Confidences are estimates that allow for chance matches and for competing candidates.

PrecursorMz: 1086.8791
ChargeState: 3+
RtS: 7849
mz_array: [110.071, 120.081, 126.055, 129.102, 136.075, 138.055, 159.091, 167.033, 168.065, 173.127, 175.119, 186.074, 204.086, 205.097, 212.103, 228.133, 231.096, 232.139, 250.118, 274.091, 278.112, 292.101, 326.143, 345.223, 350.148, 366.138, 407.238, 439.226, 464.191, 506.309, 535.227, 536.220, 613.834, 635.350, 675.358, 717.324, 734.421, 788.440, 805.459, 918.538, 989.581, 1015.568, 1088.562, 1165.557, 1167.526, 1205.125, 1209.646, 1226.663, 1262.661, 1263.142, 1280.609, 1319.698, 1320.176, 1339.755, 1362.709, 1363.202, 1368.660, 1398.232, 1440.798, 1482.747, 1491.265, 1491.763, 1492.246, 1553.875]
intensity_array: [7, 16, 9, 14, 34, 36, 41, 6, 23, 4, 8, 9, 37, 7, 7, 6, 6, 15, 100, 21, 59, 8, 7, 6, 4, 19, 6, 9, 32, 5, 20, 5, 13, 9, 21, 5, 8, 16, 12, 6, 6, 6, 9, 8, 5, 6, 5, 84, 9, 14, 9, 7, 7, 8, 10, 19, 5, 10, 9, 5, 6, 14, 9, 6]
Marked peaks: 110.071 (imm H), 136.075 (imm Y), 159.091 (imm W), 175.119 (y1), 212.103 (internal-PN), 228.133 (internal-NL), 232.139 (y2), 250.118 (a2), 278.112 (b2), 326.143 (internal-PNN), 345.223 (y3), 350.148 (internal-YW), 439.226 (internal-IPNN), 464.191 (b3), 535.227 (b4), 613.834 (y11++), 675.358 (y6), 717.324 (b6-H2O), 788.440 (y7), 1015.568 (y9), 1205.125 (y22++), 1209.646 (y11-NH3), 1226.663 (y11), 1339.755 (y12), 1362.709 (y25++), 1363.202 (y25++ isotope), 1398.232 (y26++), 1440.798 (y13), 1482.747 (y27-NH3++), 1491.265 (y27++), 1491.763 (y27++ isotope), 1553.875 (y14)
Peptide call: [+57.0215]-GYWASLDASTQTTHELTIPNNLIGC[+57.0215]IIGR
Certainty: likely
Runners-up: none close
Measured neutral mass: 3257.615 Da

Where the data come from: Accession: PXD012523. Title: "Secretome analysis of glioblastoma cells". Sample organism: Homo sapiens. Experimental condition: strain: LN308 glioblastoma cell line; material: conditioned medium (secretome); medium: serum-free DMEM; extract: ethanol-precipitated proteins, tryptic digest. Digestion enzyme: trypsin. MS instrument: Q Exactive | fragmentation: HCD.